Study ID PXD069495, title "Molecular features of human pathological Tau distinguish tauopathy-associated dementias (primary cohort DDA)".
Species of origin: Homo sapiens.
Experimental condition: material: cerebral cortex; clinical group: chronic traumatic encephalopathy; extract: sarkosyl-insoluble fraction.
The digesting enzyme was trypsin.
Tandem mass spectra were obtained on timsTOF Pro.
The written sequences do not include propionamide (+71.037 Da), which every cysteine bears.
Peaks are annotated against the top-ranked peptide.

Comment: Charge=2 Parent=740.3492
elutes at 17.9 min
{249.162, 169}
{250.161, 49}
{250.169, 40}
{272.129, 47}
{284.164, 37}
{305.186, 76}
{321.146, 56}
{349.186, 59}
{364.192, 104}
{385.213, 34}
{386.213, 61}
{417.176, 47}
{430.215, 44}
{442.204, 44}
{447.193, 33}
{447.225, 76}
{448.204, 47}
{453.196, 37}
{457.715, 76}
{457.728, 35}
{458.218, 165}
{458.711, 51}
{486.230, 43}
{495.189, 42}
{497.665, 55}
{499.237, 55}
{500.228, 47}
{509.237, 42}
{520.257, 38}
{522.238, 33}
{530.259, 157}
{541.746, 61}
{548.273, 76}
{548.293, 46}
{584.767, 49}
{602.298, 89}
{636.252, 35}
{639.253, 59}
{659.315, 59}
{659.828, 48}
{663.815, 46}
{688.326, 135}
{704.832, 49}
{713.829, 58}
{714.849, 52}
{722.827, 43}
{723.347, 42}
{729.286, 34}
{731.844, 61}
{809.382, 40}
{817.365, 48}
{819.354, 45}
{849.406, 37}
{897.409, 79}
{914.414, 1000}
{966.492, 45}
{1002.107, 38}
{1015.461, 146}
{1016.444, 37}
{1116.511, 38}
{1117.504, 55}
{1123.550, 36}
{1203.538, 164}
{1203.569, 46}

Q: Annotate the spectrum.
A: {"486.230": "y3 +HCR", "688.326": "y5 +TT", "817.365": "y6 +E", "914.414": "y7 +P", "457.715": "y7^2", "1015.461": "y8 +T", "1116.511": "y9 +T", "1203.538": "y10 +S", "364.192": "b3 +YLS", "499.237": "y8-H2O^2", "447.225": "b4-H2O", "548.273": "b5-H2O", "249.162": "a2", "731.844": "prec-NH3^2"}

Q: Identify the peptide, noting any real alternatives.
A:
- YLSTTPETTHCR (confidence 99%)

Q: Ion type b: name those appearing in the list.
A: b3.

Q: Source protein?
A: Zinc finger and BTB domain-containing protein 20 (ZBTB20, Q9HC78), residues 301 to 312.